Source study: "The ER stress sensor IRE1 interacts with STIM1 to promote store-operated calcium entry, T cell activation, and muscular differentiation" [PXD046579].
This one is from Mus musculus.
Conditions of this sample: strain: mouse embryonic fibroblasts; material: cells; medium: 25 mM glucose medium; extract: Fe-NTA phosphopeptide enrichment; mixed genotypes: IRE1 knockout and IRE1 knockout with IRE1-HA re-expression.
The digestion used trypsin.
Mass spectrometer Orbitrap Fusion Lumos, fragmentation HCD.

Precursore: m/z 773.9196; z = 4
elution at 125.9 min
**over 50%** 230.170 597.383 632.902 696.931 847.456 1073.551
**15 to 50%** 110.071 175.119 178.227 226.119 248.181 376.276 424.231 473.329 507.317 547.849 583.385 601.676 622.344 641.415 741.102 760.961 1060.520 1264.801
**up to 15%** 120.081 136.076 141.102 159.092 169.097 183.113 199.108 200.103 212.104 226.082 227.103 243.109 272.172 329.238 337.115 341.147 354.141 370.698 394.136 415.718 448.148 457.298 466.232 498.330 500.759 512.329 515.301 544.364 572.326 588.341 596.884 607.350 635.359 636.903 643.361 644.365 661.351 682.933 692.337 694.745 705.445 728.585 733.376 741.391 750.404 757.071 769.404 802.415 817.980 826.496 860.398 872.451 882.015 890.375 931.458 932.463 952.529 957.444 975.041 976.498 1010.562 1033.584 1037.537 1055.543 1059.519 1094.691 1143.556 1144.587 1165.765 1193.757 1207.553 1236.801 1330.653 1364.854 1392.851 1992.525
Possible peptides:
1. (+229.16)-VLRPQVTAVAQQNQGEAPEPQDMK(+229.16) - 0.99
Modified residues: a TMT 6/10/11-plex tag on the N-terminus and a TMT 6/10/11-plex tag on K24
Theoretical neutral mass: 3091.6490 Da
Error: +0.1 ppm
Bonds covered: 17 of 23
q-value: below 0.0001
Taxon: Mus musculus
Observed mass: 3091.649 Da
Assignments:
ion	m/z
internal AP-CO	141.102
internal AP	169.097
internal PE-CO	199.108
internal AQ	200.103
internal PQ	226.119
internal PE	227.103
intact tag	230.170
internal QN	243.109
b1	329.238
internal PQD	341.147
y1	376.276
y5-NH3^2+	415.718
y5^2+	424.231
y2	507.317
b7^2+	512.329
b8^2+	547.849
b9^2+	597.383
y3	622.344
b10^2+	632.902
b11^2+	696.931
y4-NH3	733.376
y4	750.404
b12^2+	760.961
b13^2+	817.980
y5	847.456
b14^2+	882.015
b16^2+	975.041
y6	976.498
b17^2+	1010.562
y7-H2O	1055.543
y7	1073.551
b8	1094.691
y8	1144.587
a9	1165.765
b9	1193.757
a10	1236.801
b10	1264.801
y10	1330.653
a11	1364.854
b11	1392.851